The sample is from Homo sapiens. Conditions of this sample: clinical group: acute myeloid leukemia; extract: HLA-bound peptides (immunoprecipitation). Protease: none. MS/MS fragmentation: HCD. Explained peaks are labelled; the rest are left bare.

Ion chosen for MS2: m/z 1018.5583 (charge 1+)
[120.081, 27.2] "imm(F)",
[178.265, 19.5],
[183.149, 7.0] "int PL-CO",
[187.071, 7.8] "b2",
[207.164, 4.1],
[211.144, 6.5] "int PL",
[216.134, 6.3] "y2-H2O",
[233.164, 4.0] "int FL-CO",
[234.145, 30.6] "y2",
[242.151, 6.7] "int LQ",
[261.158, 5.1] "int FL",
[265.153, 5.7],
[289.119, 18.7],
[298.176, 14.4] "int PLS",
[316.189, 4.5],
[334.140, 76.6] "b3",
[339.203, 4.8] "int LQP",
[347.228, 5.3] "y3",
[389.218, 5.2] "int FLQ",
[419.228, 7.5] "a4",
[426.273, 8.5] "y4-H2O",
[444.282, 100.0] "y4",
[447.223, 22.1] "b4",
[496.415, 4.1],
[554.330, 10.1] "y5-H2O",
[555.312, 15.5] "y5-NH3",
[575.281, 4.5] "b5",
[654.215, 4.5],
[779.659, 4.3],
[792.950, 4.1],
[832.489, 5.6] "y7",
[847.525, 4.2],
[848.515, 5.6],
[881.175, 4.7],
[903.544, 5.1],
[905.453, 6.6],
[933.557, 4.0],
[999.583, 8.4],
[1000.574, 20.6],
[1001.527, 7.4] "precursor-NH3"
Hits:
* DAFLQPLSK - almost certain, 99%
Modified residues: none
From protein: DNA mismatch repair protein Mlh1 (MLH1, P40692)
Residues: 394-402
Taxon: Homo sapiens
Precursor neutral mass: 1017.551 Da
Residues whose order the peaks leave open: D1-A2, S8-K9